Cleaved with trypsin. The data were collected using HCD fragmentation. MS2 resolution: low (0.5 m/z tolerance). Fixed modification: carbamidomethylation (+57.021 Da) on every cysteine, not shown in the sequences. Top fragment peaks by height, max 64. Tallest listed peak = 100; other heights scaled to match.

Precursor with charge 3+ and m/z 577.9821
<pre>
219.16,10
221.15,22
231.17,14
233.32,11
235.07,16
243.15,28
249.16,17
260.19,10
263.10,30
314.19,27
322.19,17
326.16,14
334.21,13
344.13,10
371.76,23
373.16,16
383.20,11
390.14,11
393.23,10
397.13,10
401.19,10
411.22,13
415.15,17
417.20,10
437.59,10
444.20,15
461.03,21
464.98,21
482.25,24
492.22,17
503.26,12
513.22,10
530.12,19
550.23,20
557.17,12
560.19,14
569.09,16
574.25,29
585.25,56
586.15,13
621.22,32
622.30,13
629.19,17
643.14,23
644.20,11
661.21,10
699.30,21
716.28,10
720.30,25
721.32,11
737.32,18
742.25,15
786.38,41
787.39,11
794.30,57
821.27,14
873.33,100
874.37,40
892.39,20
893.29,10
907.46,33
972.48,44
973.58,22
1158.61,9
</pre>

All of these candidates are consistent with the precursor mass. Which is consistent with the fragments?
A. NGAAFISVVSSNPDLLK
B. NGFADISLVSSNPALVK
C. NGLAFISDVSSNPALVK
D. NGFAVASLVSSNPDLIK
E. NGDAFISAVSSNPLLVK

The answer is A.

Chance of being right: 99%
Interpreted peaks: 243.15 b3+ or y2-NH3+, 260.19 y2+, 314.19 b4+, 371.76 b8-H2O++, 373.16 y3+, 437.59 y8++, 444.20 b5-NH3+, 461.03 b5+, 557.17 b6-NH3+, 574.25 b6+ or b12++, 585.25 y5+, 586.15 y5+ M+1, 661.21 b7+, 699.30 y6+, 786.38 y7+, 787.39 y7+ M+1, 873.33 y8+, 874.37 y8+ M+1, 972.48 y9+, 973.58 y9+ M+1, 1158.61 y11+